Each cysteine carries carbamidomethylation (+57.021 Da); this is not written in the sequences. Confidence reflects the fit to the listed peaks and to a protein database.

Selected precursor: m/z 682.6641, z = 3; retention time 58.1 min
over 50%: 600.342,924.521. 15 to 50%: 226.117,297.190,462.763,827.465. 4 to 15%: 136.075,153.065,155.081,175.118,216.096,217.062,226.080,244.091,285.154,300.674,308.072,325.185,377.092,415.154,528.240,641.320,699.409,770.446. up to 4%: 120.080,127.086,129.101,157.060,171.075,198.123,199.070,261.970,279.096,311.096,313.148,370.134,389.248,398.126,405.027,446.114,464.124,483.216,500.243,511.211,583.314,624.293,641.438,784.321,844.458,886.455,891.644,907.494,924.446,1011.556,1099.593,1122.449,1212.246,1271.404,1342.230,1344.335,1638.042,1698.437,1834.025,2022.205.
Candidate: NEGNILCM(ox)SSPGAVPNTIR
Match confidence: confident, 99%
Modified residues: oxidation on M8 | Chemical formula: C83H140N26O30S2 | Precursor mass error: +1.7 ppm | Explained intensity: 80% | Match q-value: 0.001 | Protein match: Dolichyl-diphosphooligosaccharide--protein glycosyltransferase subunit WBP1 (WBP1, P33767) | Position in protein: 105-123 | Cleavage: one end was not made by the enzyme
Fragment matches:
- y5, 600.342
- y9, 924.521
- internal PGA, 226.117
- y8, 827.465
- y9(2+), 462.763
- b5, 528.240
- b4, 415.154
- y6, 699.409
- b2, 244.091
- y1, 175.118
- internal PG, 155.081
- internal PGAV, 325.185
- a2, 216.096
- y5(2+), 300.674
- internal GNI, 285.154
- b6, 641.320
- internal CM(ox), 308.072
- y7, 770.446
- b2-18, 226.080
- y5-17, 583.314
- y10, 1011.556
- y3, 389.248
- b6-17, 624.293
- b7-17, 784.321
- internal PNT, 313.148
- b5-17, 511.211
- a5, 500.243
- y9-17, 907.494
- b10, 1122.449
- b4-17, 398.126
- internal PG-28, 127.086

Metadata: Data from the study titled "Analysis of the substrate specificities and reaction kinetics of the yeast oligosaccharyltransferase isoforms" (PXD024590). The sample analysed here came from Saccharomyces cerevisiae. The sample: strain: BY4742 derivative; material: purified oligosaccharyltransferase complex; genotype: OST3 complex only (ost6 deletion, OST3 overexpression, OST4-1D4 tag); extract: tryptic peptides, EndoH deglycosylated. The protein sample was treated with trypsin for digestion. Mass spectrometer Q Exactive, fragmentation HCD.